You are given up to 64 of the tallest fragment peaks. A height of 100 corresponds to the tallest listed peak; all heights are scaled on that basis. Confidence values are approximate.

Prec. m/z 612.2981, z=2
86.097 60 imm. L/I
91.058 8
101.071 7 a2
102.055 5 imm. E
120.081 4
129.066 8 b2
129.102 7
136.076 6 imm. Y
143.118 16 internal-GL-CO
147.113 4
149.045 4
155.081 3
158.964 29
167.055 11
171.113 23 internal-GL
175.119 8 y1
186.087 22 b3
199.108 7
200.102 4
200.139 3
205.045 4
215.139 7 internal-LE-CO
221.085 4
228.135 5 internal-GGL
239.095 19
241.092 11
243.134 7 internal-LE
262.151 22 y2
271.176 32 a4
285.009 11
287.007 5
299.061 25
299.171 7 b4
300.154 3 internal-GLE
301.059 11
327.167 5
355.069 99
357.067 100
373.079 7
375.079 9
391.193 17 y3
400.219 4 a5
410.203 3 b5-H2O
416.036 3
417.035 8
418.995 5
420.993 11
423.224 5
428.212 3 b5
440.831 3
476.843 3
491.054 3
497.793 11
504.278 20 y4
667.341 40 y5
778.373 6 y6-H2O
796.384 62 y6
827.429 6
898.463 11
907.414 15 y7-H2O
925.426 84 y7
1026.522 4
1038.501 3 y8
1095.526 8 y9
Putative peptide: AGGLEEYLESR
Estimated probability: 0.99
PTMs: none
Theoretical neutral mass: 1222.5830 Da
Precursor error: -1.1 ppm
Intensity explained: 52%
Protein match: DUF2070-domain containing protein (NVIE_001540, A0A060HFG8)
Location: 224-234
Organism: Nitrososphaera viennensis
Precursor neutral mass: 1222.582 Da
Residues the ladder does not order: A1-G2

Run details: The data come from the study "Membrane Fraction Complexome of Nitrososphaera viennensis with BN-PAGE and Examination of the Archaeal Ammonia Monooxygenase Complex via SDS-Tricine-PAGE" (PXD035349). The origin of the sample is Nitrososphaera viennensis EN76. Experimental condition: strain: EN76; material: membrane fraction; medium: freshwater medium with ammonium chloride and pyruvate; setting: continuous bioreactor culture; extract: n-dodecyl-beta-D-maltoside solubilised membrane proteins, gel bands. Protein cleavage by trypsin. MS/MS acquired on Q Exactive HF. These are deconvoluted peaks, so an ion of higher charge, the precursor included, can appear at its 1+ m/z.